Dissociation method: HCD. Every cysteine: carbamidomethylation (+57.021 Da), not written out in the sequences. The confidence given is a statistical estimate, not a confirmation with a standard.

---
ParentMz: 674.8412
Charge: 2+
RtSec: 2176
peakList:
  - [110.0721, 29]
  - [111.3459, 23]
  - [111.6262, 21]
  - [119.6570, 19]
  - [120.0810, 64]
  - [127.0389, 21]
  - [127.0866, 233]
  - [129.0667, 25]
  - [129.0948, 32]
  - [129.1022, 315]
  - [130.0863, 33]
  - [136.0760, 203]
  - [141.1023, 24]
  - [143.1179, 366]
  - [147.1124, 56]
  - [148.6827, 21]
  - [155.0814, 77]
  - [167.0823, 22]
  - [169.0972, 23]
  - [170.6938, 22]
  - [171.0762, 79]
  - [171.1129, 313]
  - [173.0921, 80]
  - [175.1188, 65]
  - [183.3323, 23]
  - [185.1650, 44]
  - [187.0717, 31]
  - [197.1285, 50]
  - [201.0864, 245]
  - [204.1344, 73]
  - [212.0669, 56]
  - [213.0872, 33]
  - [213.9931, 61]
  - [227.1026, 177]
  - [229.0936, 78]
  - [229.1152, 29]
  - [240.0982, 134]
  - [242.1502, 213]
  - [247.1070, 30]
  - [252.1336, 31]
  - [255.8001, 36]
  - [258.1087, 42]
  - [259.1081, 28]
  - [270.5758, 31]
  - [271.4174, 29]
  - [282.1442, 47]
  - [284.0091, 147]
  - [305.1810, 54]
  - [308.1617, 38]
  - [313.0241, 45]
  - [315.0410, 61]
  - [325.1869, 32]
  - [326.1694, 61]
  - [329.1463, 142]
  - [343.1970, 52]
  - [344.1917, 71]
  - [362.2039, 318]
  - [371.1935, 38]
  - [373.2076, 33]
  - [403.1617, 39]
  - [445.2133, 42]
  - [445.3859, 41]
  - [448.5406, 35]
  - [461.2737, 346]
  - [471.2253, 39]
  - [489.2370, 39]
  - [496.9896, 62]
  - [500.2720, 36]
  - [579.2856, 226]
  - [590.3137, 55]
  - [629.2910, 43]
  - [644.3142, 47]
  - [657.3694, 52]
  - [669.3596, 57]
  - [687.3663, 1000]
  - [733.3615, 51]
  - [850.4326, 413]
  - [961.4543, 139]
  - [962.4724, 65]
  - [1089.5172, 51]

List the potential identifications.
* GLAEQYPEVGTGK (99%)

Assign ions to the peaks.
[(129.10, "y(1)-H2O"), (130.09, "y(1)-NH3"), (136.08, "Imm-Y"), (143.12, "a(2)"), (147.11, "y(1)"), (171.11, "b(2)"), (173.09, "int AE-CO"), (201.09, "int AE"), (204.13, "y(2)"), (227.10, "int PE"), (240.10, "int EQ-H2O"), (242.15, "b(3)"), (258.11, "int EQ"), (305.18, "y(3)"), (308.16, "int PEV-H2O"), (326.17, "int PEV"), (329.15, "int AEQ"), (343.20, "a(4)"), (344.19, "y(7)^2"), (362.20, "y(4)"), (371.19, "b(4)"), (461.27, "y(5)"), (489.24, "int YPEV"), (590.31, "y(6)"), (669.36, "y(7)-H2O"), (687.37, "y(7)"), (850.43, "y(8)"), (961.45, "y(9)-NH3"), (1089.52, "y(10)-H2O")]

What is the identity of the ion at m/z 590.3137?
m/z 590.3137 is assigned as y(6), that is, the last 6 residues (EVGTGK), charge 1+.

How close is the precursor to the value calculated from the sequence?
+0.6 ppm, based on a calculated m/z of 674.8408.

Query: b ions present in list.
b2, b3 and b4.

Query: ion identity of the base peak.
m/z 687.3663 represents y(7), namely the last 7 residues (PEVGTGK), charge 1+.